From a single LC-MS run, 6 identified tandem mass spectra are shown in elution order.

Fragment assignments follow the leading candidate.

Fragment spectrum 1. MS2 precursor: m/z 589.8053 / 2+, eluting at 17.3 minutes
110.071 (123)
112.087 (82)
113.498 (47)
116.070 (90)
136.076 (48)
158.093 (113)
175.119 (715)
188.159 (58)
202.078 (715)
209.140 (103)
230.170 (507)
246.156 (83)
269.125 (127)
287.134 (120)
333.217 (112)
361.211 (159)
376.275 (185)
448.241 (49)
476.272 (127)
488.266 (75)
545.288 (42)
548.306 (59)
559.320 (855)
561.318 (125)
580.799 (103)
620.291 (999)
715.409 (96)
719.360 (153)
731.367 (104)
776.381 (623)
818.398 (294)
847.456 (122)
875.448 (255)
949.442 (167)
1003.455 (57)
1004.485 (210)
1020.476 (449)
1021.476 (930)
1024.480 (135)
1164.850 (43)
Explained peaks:
  175.119 y1
  559.320 y5
  731.367 y7
  818.398 y8
  361.211 b1
  448.241 b2
  620.291 b4
  719.360 b5
  776.381 b6
  875.448 b7
  1004.485 b8
  158.093 y1-17
  287.134 y2-17
  333.217 a1
  847.456 a7
  580.799 parent-18^2
  112.087 R-17 immonium
  230.170 whole tag
Leading candidate: [+229.1629]-MSGDVGVER, 0.95
Precursor mass error: -0.3 ppm
Explained intensity: 59%
Bond coverage: 7 of 8
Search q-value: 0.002
Order not shown by the fragments: G3-D4

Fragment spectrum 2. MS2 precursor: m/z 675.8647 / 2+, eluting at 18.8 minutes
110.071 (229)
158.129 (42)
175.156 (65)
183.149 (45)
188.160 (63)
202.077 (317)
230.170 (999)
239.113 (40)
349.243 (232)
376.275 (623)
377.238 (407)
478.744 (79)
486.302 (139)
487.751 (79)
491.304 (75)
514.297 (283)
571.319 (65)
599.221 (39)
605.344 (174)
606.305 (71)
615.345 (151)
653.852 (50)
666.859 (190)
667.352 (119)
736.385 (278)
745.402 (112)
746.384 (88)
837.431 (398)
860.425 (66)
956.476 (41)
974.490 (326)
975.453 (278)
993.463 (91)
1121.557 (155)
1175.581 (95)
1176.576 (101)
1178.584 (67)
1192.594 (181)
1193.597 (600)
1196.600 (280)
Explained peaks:
  376.275 y1
  491.304 y2
  605.344 y3
  736.385 y4
  837.431 y5
  974.490 y6
  487.751 y6^2
  377.238 b1
  514.297 b2
  615.345 b3
  746.384 b4
  860.425 b5
  975.453 b6
  956.476 y6-18
  478.744 y6-18^2
  349.243 a1
  486.302 a2
  666.859 parent-18^2
  667.352 parent-17^2
  239.113 internal-HT
  110.071 H immonium
  230.170 whole tag
Leading candidate: [+229.1629]-FHTMNDK[+229.1629], 0.95
Precursor mass error: -1.4 ppm
Explained intensity: 68%
Bond coverage: 6 of 6
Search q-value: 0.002
Order not shown by the fragments: none

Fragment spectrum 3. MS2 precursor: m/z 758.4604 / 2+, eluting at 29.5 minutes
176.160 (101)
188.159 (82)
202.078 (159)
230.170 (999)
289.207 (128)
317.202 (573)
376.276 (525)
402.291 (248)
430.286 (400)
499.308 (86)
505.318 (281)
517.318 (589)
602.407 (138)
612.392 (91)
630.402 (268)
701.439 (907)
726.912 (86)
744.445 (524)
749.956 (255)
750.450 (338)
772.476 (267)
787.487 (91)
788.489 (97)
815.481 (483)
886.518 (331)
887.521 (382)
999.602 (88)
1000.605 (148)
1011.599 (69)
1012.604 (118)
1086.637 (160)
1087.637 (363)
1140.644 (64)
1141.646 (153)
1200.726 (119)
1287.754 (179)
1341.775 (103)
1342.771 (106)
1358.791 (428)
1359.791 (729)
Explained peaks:
  376.276 y1
  505.318 y2
  701.439 y4
  772.476 y5
  886.518 y6
  999.602 y7
  1086.637 y8
  317.202 b1
  430.286 b2
  517.318 b3
  630.402 b4
  744.445 b5
  815.481 b6
  1011.599 b8
  1140.644 b9
  499.308 b3-18
  612.392 b4-18
  289.207 a1
  402.291 a2
  602.407 a4
  787.487 a6
  230.170 whole tag
Leading candidate: [+229.1629]-SISINAPVEK[+229.1629], 0.99
Precursor mass error: -0.8 ppm
Explained intensity: 65%
Bond coverage: 8 of 9
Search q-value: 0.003
Order not shown by the fragments: P7-V8

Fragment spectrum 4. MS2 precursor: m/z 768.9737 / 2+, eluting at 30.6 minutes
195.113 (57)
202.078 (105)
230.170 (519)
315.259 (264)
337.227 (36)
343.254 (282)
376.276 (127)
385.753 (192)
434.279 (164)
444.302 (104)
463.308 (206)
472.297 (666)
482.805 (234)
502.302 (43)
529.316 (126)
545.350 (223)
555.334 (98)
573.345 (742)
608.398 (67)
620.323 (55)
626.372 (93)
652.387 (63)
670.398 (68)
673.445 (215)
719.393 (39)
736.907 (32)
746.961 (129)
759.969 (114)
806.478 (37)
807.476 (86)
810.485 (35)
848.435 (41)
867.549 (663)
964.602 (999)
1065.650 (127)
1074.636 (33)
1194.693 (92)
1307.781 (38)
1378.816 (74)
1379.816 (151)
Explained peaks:
  376.276 y1
  463.308 y2
  673.445 y4
  385.753 y5^2
  867.549 y6
  434.279 y6^2
  964.602 y7
  482.805 y7^2
  1065.650 y8
  1194.693 y9
  343.254 b1
  472.297 b2
  573.345 b3
  670.398 b4
  1074.636 b8
  555.334 b3-18
  652.387 b4-18
  315.259 a1
  444.302 a2
  545.350 a3
  759.969 parent-18^2
  195.113 internal-PP
  502.302 internal-PPPPI
  230.170 whole tag
Leading candidate: [+229.1629]-IETPPPPISK[+229.1629], 0.99
Precursor mass error: -0.0 ppm
Explained intensity: 85%
Bond coverage: 8 of 9
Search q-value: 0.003
Order not shown by the fragments: P7-I8

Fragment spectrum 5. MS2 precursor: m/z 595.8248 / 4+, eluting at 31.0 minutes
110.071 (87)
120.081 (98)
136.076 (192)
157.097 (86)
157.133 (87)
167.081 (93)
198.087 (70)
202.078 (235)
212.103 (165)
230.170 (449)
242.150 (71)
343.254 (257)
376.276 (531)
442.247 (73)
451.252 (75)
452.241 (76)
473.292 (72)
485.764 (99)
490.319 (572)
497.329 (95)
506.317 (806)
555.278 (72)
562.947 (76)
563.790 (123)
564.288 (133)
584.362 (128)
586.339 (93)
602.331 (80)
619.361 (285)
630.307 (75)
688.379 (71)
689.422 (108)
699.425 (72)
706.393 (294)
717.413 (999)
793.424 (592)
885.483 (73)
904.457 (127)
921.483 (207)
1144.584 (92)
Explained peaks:
  376.276 y1
  490.319 y2
  619.361 y3
  706.393 y4
  793.424 y5
  921.483 y6
  343.254 b1
  506.317 b2
  717.413 b4
  473.292 y2-17
  602.331 y3-17
  688.379 y4-18
  904.457 y6-17
  452.241 y6-18^2
  1144.584 b9-18
  689.422 a4
  212.103 internal-PN
  242.150 internal-IQ
  136.076 Y immonium
  230.170 whole tag
Leading candidate: [+229.1629]-IYPNPSSSSIAIQSSENK[+229.1629], 0.99
Precursor mass error: +0.6 ppm
Explained intensity: 76%
Bond coverage: 9 of 17
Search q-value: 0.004
Order not shown by the fragments: P3-N4, P5-I12

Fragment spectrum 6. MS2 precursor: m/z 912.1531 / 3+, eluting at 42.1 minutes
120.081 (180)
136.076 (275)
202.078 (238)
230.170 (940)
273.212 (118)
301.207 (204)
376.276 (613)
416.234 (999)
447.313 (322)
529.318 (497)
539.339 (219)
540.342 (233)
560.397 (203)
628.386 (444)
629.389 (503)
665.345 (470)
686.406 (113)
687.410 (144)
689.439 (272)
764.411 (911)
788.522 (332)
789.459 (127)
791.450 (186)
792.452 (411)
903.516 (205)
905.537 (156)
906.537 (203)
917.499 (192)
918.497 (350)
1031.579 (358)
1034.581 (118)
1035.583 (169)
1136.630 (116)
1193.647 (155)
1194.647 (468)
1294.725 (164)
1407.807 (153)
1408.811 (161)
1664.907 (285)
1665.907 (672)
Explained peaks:
  376.276 y1
  447.313 y2
  560.397 y3
  689.439 y4
  665.345 b4
  764.411 b5
  918.497 b7
  1031.579 b8
  1194.647 b9
  120.081 F immonium
  136.076 Y immonium
  230.170 whole tag
Leading candidate: [+229.1629]-SNYAVPGLYFYDNNVVEIAK[+229.1629], 0.99
Precursor mass error: -1.6 ppm
Explained intensity: 42%
Bond coverage: 9 of 19
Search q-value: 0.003
Order not shown by the fragments: S1-A4, P6-G7, F10-V16

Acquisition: Sample source (organism): Chryseobacterium sp. P567. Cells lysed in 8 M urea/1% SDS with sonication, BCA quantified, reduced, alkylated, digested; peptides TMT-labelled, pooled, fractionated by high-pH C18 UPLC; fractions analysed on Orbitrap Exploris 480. Sample conditions: strain: WX1; material: cells; time: 24 h; medium: doxycycline degradation medium. The enzyme used for digestion was trypsin. Spectra from Orbitrap Exploris 480, fragmentation method HCD.